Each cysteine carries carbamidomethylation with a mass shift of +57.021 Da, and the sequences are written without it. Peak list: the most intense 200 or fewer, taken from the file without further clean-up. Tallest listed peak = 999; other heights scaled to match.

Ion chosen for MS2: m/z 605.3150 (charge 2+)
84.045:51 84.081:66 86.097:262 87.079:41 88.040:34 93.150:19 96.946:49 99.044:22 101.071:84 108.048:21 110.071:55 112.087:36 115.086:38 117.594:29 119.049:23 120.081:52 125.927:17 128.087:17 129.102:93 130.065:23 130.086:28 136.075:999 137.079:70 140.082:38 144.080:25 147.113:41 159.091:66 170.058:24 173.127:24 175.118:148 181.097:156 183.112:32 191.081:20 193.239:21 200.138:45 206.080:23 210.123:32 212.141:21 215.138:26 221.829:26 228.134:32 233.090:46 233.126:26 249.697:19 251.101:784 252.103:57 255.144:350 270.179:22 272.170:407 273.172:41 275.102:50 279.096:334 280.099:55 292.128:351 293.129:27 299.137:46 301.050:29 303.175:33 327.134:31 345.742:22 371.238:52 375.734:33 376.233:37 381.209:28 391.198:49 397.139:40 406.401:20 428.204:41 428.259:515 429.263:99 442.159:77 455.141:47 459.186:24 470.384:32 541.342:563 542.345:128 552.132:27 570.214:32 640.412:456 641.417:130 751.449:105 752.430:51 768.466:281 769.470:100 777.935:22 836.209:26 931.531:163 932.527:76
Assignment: DYYQVLGVPR
Confidence: 99%
Runners-up: nothing close
Modified residues: none | Molecular formula: C56H84N14O16 | Calculated mass: 1208.6190 Da | Explained intensity: 80% | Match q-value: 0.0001 | Taxon: Nitrospira moscoviensis | Residues the ladder does not order: D1-Y2
Ions assigned: 136.075 = imm Y, 251.101 = a2, 541.342 = y5, 428.259 = y4, 640.412 = y6, 272.170 = y2, 292.128 = internal-YQ, 255.144 = y2-NH3, 279.096 = b2, 768.466 = y7, 86.097 = imm L/I, 931.531 = y8, 175.118 = y1, 641.417 = y6 isotope, 542.345 = y5 isotope, 751.449 = y7-NH3, 769.470 = y7 isotope, 429.263 = y4 isotope, 101.071 = imm Q, 442.159 = b3, 932.527 = y8 isotope, 137.079 = imm Y isotope, 252.103 = a2 isotope, 280.099 = b2 isotope, 371.238 = y3, 84.045 = imm Q-NH3, 391.198 = internal-YQV, 299.137 = internal-YY-CO, 200.138 = internal-QV-CO, 273.172 = y2 isotope, 112.087 = imm R-NH3, 88.040 = a1, 570.214 = b4, 228.134 = internal-QV, 327.134 = internal-YY, 293.129 = internal-YQ isotope, 270.179 = internal-VLG

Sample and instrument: Sample species: Nitrospira moscoviensis. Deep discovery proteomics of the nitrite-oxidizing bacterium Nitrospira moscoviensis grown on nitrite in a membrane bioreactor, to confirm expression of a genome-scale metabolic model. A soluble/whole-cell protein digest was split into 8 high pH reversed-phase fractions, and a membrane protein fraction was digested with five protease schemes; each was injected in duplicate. Cleaved with trypsin. Instrument: Q Exactive.